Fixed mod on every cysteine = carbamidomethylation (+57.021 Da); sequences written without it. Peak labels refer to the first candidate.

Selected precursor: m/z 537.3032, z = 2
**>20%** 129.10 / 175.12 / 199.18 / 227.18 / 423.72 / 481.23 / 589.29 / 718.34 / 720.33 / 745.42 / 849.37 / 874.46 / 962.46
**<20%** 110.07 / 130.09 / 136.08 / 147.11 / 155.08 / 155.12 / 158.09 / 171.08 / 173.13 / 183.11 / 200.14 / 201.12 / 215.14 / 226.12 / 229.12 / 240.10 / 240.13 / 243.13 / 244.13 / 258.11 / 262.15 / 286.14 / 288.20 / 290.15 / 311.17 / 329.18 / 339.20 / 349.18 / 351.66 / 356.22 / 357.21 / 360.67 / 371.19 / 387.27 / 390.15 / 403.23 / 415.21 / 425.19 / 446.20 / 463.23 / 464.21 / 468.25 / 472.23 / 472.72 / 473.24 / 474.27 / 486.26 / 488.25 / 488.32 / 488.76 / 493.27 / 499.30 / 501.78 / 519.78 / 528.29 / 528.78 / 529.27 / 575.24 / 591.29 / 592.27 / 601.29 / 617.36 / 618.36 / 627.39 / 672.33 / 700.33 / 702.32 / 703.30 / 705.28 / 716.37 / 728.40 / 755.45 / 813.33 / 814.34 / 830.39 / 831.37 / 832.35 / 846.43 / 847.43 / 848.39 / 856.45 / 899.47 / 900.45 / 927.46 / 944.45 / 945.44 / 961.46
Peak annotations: y7 at 874.46 | y6 at 745.42 | y1 at 175.12 | b2 at 200.14 | y8^2 at 501.78 | y5 at 617.36 | y7-18 at 856.45 | y4 at 488.32 | prec-18^2 at 528.29 | b3 at 329.18 | b2-17 at 183.11 | b3-18 at 311.17 | y6-17 at 728.40 | y2 at 288.20 | y3 at 387.27 | y1-17 at 158.09 | y8-17^2 at 493.27
Putative peptide: AKEQETVLR (99%)
Modified residues: none | Formula: C45H80N14O16 | Calculated monoisotopic mass: 1072.5877 Da | Mass error: +3.9 ppm | Intensity explained: 20% | Bonds covered: 8 of 8 | Observed mass: 1072.592 Da
Probable second peptide in the scan: LDKENAIDR (2+), giving b2 at 229.12 | y2 at 290.15 | b3 at 357.21 | y3 at 403.23 | y4 at 474.27 | b4 at 486.26

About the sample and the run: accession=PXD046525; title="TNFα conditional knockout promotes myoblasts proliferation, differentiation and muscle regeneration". The sample analysed here came from Mus musculus. Recorded for this sample: material: primary myoblasts; genotype: floxed control (Tnf flox); time: 2 days differentiation; extract: nuclear protein fraction. The protease used was trypsin. How were the spectra acquired? On Orbitrap Exploris 480, using HCD.